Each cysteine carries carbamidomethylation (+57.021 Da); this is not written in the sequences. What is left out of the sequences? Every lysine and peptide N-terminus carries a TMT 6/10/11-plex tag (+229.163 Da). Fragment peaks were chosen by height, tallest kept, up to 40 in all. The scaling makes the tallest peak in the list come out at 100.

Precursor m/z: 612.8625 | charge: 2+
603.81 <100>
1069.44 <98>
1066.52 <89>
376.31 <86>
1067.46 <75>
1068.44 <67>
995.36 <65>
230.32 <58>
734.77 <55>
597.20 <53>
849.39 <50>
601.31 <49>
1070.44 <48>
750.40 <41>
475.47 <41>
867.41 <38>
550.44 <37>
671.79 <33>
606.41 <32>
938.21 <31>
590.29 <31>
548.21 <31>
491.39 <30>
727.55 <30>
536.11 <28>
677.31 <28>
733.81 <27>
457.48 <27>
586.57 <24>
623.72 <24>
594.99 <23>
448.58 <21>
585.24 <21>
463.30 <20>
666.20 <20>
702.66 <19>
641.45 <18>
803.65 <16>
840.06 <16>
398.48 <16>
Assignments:
ion	m/z
y(1)	376.31
y(2)	475.47
y(3)	606.41
y(4)	677.31
b(3)	491.39
b(4)	548.21
b(6)	750.40
b(7)	849.39
y(2)-H2O	457.48
b(5)-H2O	601.31
a(3)	463.30
precursor-H2O++	603.81
Shortlist:
1. GGFGAMVK	99%
Modified residues: only the fixed ones; Elemental formula: C50[13C]8H95N11[15N]2O13S; Theoretical neutral mass: 1223.7102 Da; Error: +0.2 ppm; Matched intensity: 33%; Bonds covered: 5 of 7; From protein: Isoform 3 of Epidermal growth factor receptor substrate 15-like 1 (Eps15l1, Q60902-3); Residues: 590-597

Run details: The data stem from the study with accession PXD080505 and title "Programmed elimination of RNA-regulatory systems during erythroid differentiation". The study covers Homo sapiens and Mus musculus. Digestion of the proteins employed trypsin. Fragmentation = CID. Fragment masses are of low resolution, good to about 0.5 m/z.